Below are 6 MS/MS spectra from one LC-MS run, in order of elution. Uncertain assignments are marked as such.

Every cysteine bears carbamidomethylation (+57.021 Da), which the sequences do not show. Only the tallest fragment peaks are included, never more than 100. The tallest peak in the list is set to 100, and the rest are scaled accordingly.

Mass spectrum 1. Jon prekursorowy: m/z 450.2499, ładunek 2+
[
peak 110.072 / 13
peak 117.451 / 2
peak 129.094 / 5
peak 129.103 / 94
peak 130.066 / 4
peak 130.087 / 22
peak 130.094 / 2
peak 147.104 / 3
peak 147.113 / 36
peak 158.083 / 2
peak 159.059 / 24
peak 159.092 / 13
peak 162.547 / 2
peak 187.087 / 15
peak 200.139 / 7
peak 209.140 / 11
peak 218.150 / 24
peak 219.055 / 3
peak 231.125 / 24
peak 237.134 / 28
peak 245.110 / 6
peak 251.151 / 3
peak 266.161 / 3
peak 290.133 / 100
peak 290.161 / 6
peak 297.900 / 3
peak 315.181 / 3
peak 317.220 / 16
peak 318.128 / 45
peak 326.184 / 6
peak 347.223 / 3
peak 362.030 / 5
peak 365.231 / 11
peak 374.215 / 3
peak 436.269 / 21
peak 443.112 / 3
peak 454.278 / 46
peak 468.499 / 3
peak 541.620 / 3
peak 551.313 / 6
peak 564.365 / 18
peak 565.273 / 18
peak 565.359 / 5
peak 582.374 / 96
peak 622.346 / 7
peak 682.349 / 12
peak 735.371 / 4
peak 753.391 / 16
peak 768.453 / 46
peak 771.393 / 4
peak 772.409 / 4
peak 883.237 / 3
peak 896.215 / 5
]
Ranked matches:
* MWKHVAK	0.99
Calculated monoisotopic mass: 898.4847 Da
Protein match: Tubulinyl-Tyr carboxypeptidase 1 (VASH1, Q7L8A9)
Protein's organism: Homo sapiens
Neutral mass: 898.485 Da
Annotated peaks:
imm H 110.072
y1-H2O+ 129.103
y1-NH3+ 130.087
y1+ 147.113
imm W 159.092
y2-H2O+ 200.139
HV-CO internal 209.140
y2+ 218.150
HV internal 237.134
KH internal 266.161
a2+ 290.133
WK internal 315.181
y3+ 317.220
b2+ 318.128
KHV internal 365.231
y4-H2O+ 436.269
y4+ 454.278
WKHV internal 551.313
b4-H2O+ 565.273
y5+ 582.374
b5+ 682.349
b6-H2O+ 735.371
b6+ 753.391
y6+ 768.453

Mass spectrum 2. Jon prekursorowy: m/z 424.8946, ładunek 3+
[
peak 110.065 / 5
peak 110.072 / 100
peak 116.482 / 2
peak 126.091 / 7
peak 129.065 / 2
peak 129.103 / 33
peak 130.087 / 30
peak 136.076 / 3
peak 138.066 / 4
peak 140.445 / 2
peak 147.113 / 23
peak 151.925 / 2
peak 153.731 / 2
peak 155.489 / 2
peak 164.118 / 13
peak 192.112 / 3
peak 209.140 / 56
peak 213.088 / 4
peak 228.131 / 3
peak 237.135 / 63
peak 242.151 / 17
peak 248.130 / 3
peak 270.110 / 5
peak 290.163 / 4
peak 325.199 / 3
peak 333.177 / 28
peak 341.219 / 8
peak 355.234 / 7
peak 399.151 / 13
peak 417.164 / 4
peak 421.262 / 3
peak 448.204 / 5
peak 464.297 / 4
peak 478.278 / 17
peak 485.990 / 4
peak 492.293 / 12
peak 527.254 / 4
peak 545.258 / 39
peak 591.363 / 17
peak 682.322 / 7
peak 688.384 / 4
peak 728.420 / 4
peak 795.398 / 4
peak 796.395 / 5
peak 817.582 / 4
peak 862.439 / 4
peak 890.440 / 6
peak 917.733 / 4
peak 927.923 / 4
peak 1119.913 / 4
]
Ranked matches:
* HVAK[Acetyl]IHPDGEK	0.65
* [Acetyl]-HVAKIHPDGEK	0.30
Protein match: Tubulinyl-Tyr carboxypeptidase 1 (VASH1, Q7L8A9)
Protein's organism: Homo sapiens
Neutral mass: 1271.662 Da
Annotated peaks, taking the likeliest candidate:
b2-H2O++ 110.065
imm H 110.072
imm K(ac)-NH3 126.091
y1-H2O+ 129.103
y1-NH3+ 130.087
y1+ 147.113
a2+ 209.140
PD internal 213.088
b2+ 237.135
AK[Acetyl] internal 242.151
PDG internal 270.110
b3-H2O+ 290.163
y3+ 333.177
VAK[Acetyl] internal 341.219
AK[Acetyl]I internal 355.234
PDGE internal 399.151
y4+ 448.204
b4+ 478.278
AK[Acetyl]IH internal 492.293
y5+ 545.258
b5+ 591.363
y6+ 682.322
b6+ 728.420
y7+ 795.398

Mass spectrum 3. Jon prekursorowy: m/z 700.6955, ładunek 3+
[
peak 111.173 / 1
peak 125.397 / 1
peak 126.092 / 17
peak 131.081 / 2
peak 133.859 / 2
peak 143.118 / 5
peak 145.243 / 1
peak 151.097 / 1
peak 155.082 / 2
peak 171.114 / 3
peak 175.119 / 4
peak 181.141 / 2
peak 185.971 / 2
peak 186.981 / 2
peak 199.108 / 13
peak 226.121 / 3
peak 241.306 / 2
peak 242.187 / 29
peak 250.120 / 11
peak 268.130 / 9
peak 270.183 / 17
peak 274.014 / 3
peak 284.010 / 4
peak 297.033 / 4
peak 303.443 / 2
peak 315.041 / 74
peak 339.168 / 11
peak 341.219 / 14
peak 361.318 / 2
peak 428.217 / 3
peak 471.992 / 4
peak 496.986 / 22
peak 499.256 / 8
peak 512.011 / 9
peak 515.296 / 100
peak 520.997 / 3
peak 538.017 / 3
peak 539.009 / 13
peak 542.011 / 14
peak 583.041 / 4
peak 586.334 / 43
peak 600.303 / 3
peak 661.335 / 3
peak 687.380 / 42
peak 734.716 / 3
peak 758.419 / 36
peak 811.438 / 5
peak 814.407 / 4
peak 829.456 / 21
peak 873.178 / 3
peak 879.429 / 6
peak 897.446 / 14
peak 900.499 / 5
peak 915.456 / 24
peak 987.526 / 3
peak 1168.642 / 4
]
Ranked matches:
* [Acetyl]-KVAGGGSSGATPTSAAATAPSGVR	0.98
Calculated monoisotopic mass: 2099.0607 Da
Protein match: Tubulinyl-Tyr carboxypeptidase 1 (VASH1, Q7L8A9)
Protein's organism: Homo sapiens
Neutral mass: 2099.065 Da
Annotated peaks:
a1+ 143.118
b1+ 171.114
y1+ 175.119
TP internal 199.108
a2+ 242.187
b2+ 270.183
b3+ 341.219
PTSAA internal 428.217
PTSAAA internal 499.256
y5+ 515.296
y6+ 586.334
y7+ 687.380
y8+ 758.419
y9-H2O+ 811.438
b10+ 814.407
y9+ 829.456
b11-H2O+ 897.446
y10+ 900.499
b11+ 915.456
y11+ 987.526

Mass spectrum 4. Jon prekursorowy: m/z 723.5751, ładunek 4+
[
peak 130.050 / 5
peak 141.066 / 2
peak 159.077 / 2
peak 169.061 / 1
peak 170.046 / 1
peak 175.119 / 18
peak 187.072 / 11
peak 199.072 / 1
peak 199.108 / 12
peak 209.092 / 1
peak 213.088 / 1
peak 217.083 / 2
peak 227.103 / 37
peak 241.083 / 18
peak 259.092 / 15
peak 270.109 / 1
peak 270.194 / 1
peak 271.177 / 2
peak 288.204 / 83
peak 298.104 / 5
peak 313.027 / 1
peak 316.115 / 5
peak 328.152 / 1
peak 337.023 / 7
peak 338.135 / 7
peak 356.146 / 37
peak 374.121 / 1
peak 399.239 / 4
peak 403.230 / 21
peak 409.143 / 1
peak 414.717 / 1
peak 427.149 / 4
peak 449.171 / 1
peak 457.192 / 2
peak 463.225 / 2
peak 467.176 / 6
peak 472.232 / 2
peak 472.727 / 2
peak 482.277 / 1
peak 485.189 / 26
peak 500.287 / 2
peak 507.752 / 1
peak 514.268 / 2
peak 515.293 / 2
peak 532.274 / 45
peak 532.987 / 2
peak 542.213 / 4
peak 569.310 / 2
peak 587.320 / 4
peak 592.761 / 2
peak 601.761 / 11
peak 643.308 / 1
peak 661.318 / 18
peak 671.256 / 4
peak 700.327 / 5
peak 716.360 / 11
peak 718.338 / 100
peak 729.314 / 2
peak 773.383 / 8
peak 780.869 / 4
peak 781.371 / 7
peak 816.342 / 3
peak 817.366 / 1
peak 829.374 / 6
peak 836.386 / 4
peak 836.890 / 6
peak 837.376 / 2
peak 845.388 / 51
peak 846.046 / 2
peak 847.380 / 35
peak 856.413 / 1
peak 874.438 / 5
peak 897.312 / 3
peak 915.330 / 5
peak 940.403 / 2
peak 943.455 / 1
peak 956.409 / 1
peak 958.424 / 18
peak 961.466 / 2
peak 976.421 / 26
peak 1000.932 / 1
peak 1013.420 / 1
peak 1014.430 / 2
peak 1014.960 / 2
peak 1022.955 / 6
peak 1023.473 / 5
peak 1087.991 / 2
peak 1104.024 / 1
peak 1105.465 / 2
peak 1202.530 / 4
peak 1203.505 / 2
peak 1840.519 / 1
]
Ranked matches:
* RLETSEGTSAQRDEEPEEEGEEDLR	0.99
Calculated monoisotopic mass: 2890.2700 Da
Protein match: Tubulinyl-Tyr carboxypeptidase 1 (VASH1, Q7L8A9)
Protein's organism: Homo sapiens
Neutral mass: 2890.271 Da
Annotated peaks:
GT-H2O internal 141.066
GT internal 159.077
EG-H2O internal 169.061
y1+ 175.119
EG internal 187.072
SE-H2O internal 199.072
EP-CO internal 199.108
EP-H2O internal 209.092
SE internal 217.083
EP internal 227.103
EE-H2O internal 241.083
EE internal 259.092
b2+ 270.194
y2-NH3+ 271.177
y2+ 288.204
EEG-H2O internal 298.104
EEG internal 316.115
EEP-H2O internal 338.135
EEP internal 356.146
DEE internal 374.121
b3+ 399.239
y3+ 403.230
b9-H2O++ 472.232
b9-NH3++ 472.727
b4-H2O+ 482.277
EEPE internal 485.189
b4+ 500.287
b10-H2O++ 507.752
y4-H2O+ 514.268
y4+ 532.274
PEEEG internal 542.213
b5-H2O+ 569.310
b5+ 587.320
y10-H2O++ 592.761
y10++ 601.761
y5-H2O+ 643.308
y5+ 661.318
PEEEGE internal 671.256
y6-H2O+ 700.327
b6+ 716.360
y6+ 718.338
b7+ 773.383
b14++ 780.869
b14++ isotope 781.371
y7-H2O+ 829.374
b15-H2O++ 836.386
b15-NH3++ 836.890
b15++ 845.388
y7+ 847.380
b8-H2O+ 856.413
b8+ 874.438
b9-H2O+ 943.455
b17++ 958.424
b9+ 961.466
y8+ 976.421
y17-NH3++ 1000.932
b18-NH3++ 1014.430
b18++ 1022.955
y9+ 1105.465
y10+ 1202.530

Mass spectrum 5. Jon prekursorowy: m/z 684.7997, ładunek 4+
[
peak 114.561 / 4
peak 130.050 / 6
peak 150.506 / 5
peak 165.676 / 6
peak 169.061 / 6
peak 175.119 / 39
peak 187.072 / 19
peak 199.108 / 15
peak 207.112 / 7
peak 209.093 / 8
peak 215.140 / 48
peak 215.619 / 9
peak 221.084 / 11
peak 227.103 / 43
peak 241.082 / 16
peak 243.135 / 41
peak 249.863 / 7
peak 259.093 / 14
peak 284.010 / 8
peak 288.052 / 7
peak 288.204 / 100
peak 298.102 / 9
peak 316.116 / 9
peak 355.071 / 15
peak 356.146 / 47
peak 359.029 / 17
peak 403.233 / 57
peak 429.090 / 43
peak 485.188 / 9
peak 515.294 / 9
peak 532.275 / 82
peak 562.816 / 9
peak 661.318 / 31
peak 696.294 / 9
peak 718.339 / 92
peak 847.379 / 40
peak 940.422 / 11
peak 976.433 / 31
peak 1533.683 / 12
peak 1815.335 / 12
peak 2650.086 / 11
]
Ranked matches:
* LETSEGTSAQRDEEPEEEGEEDLR with an M+1 precursor	0.90
Calculated monoisotopic mass: 2734.1689 Da
Protein match: Tubulinyl-Tyr carboxypeptidase 1 (VASH1, Q7L8A9)
Protein's organism: Homo sapiens
Neutral mass: 2735.170 Da (M+1 peak)
Annotated peaks:
EG-H2O internal 169.061
y1+ 175.119
EG internal 187.072
EP-CO internal 199.108
EP-H2O internal 209.093
a2+ 215.140
EP internal 227.103
EE-H2O internal 241.082
b2+ 243.135
EE internal 259.093
y2+ 288.204
EEG-H2O internal 298.102
EEG internal 316.116
EEP internal 356.146
y3+ 403.233
EEPE internal 485.188
y4+ 532.275
y5+ 661.318
b7+ 718.339
y7+ 847.379
y8+ 976.433
b14+ 1533.683

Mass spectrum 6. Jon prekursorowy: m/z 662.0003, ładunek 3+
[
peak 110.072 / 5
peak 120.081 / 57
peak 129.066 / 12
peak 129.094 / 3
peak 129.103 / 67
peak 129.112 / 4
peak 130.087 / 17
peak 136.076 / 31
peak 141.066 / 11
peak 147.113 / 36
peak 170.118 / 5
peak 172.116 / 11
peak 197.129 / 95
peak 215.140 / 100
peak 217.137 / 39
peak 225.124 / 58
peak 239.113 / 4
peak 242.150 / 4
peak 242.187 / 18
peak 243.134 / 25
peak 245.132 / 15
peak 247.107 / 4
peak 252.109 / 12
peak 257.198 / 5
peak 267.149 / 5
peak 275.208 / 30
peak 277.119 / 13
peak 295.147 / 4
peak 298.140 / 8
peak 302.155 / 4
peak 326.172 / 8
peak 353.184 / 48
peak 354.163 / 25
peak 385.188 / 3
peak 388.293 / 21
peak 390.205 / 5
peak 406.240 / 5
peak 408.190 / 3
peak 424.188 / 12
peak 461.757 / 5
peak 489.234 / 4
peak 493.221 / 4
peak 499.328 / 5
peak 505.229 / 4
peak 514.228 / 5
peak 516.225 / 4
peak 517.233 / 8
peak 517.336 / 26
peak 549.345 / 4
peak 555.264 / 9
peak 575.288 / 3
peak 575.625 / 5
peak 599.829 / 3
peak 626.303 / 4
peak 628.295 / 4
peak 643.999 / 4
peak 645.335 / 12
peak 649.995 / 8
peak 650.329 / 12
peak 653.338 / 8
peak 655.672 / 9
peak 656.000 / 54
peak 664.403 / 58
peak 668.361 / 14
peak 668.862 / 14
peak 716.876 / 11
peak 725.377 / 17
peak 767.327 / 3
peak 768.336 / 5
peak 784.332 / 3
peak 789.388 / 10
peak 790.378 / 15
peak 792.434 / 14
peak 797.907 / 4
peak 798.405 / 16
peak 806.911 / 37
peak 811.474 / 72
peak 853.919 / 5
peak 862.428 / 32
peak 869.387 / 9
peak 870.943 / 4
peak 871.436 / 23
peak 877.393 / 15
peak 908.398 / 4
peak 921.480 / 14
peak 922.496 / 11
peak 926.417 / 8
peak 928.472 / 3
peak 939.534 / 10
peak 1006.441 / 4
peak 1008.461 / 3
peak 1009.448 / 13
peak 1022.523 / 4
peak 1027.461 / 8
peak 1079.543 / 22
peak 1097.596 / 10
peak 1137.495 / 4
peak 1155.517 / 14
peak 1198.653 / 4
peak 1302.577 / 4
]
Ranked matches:
* ELQ[Deamidated]YNHTGTQFFEIKK	0.99
Calculated monoisotopic mass: 1982.9738 Da
Protein match: Tubulinyl-Tyr carboxypeptidase 1 (VASH1, Q7L8A9)
Protein's organism: Homo sapiens
Neutral mass: 1982.979 Da
Annotated peaks:
imm H 110.072
imm F 120.081
y1-H2O+ 129.103
y1-NH3+ 130.087
imm Y 136.076
y1+ 147.113
a2+ 215.140
b2-H2O+ 225.124
HT internal 239.113
IK internal 242.187
b2+ 243.134
NH internal 252.109
y2-H2O+ 257.198
FF-CO internal 267.149
y2+ 275.208
FE internal 277.119
FF internal 295.147
b3-H2O+ 354.163
y3+ 388.293
FEI internal 390.205
y6++ 406.240
FFE internal 424.188
y7-NH3++ 461.757
y4-H2O+ 499.328
b9-H2O++ 514.228
YNHT internal 516.225
b4-H2O+ 517.233
y4+ 517.336
y10++ 599.829
precursor-H2O+++ 656.000
y5+ 664.403
y11++ 668.361
y11++ isotope 668.862
y12++ 725.377
b6-H2O+ 768.336
y13-H2O++ 797.907
y13-NH3++ 798.405
y13++ 806.911
y6+ 811.474
y14-H2O++ 862.428
b7-H2O+ 869.387
y14++ 871.436
y7+ 939.534
y9+ 1097.596
b10-H2O+ 1155.517
y10+ 1198.653
b11-H2O+ 1302.577

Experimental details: Origin (species): Homo sapiens. Enzymatic digestion was performed using trypsin. Precursors were fragmented using HCD.